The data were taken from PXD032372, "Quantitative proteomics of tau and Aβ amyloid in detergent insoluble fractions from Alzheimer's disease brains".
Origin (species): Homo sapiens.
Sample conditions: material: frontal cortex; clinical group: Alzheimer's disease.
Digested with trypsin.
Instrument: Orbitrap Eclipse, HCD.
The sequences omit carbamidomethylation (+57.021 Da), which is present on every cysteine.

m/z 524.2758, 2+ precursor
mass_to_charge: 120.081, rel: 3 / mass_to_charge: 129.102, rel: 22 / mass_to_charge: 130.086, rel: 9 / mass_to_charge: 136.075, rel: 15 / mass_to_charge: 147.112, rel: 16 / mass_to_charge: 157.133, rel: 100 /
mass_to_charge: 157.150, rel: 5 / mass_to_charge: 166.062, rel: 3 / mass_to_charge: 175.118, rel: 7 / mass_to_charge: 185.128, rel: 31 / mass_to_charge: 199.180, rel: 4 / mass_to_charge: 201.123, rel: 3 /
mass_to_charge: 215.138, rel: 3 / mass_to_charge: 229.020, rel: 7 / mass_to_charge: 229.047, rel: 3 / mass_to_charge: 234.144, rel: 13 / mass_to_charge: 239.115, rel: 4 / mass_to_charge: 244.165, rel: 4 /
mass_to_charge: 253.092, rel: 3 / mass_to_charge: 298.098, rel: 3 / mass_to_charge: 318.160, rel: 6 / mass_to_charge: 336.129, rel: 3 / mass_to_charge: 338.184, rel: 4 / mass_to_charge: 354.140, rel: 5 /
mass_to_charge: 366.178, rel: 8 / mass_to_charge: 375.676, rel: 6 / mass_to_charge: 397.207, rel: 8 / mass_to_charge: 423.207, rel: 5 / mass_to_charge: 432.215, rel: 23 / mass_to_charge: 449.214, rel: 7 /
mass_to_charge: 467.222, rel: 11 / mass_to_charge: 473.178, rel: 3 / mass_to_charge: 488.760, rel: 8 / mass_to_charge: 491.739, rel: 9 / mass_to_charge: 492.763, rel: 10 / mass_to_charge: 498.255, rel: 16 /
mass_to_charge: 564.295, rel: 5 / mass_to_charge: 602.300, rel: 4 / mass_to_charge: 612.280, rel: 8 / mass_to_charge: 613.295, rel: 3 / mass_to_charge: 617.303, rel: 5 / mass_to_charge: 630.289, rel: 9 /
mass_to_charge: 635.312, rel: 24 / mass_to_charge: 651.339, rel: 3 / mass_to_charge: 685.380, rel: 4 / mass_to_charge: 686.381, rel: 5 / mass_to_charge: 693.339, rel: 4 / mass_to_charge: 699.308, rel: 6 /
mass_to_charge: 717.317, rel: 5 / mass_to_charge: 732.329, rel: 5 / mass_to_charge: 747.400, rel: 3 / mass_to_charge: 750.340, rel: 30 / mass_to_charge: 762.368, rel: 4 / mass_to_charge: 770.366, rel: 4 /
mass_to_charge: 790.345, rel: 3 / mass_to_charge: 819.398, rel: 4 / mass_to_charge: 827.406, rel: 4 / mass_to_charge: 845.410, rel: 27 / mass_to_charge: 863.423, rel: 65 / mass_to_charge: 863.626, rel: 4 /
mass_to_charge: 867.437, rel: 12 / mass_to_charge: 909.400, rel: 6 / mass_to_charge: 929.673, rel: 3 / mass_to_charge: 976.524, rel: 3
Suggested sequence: AILDHTYSK - 99%
Modified residues: none; Mass error: -2.5 ppm; Explained intensity: 72%; Backbone bonds with an ion: 8 of 8; Neutral mass: 1046.537 Da; Order not shown by the fragments: none
Interpreted peaks:
y1: 147.112
y2: 234.144
y3: 397.207
y4: 498.255
y5: 635.312
y5 2+: 318.160
y6: 750.340
y6 2+: 375.676
y7: 863.423
y7 2+: 432.215
y8 2+: 488.760
b2: 185.128
b6: 651.339
y1-H2O: 129.102
y1-NH3: 130.086
y5-H2O: 617.303
y6-H2O: 732.329
y7-H2O: 845.410
y7-H2O 2+: 423.207
a2: 157.133
HT internal: 239.115
DH internal: 253.092
DHT-H2O internal: 336.129
DHT internal: 354.140
LDH internal: 366.178
LDHT internal: 467.222
imm. Y: 136.075